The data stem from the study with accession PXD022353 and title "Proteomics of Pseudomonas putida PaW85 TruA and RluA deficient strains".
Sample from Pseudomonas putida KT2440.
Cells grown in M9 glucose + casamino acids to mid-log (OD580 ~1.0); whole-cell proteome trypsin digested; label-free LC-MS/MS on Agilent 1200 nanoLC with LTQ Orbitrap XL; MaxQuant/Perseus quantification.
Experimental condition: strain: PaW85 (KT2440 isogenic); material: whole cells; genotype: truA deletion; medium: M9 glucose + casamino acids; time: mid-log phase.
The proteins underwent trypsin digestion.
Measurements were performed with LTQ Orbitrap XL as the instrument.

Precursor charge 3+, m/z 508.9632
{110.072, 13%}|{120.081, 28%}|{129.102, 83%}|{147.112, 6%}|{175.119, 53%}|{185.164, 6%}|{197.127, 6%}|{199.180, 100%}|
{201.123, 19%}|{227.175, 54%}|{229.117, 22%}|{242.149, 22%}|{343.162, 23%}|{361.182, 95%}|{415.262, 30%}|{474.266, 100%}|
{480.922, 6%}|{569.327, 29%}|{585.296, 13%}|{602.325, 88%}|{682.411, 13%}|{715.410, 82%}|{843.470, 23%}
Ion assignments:
474.266: y4
199.180: a2
361.182: y3
602.325: y5
715.410: y6
227.175: b2
175.119: y1
569.327: b5
843.470: y7
343.162: int. VEN
229.117: int. VE
242.149: int. LQ
201.123: int. VE-CO
585.296: y5-NH3
682.411: b6
Possible sequences:
1) LIVENLQLQIGER, probability 99%
Mods: none
Calculated mass: 1523.8671 Da
Intensity explained: 81%
Measured neutral mass: 1523.868 Da
Stretches of unproven order: V3-N5, G11-E12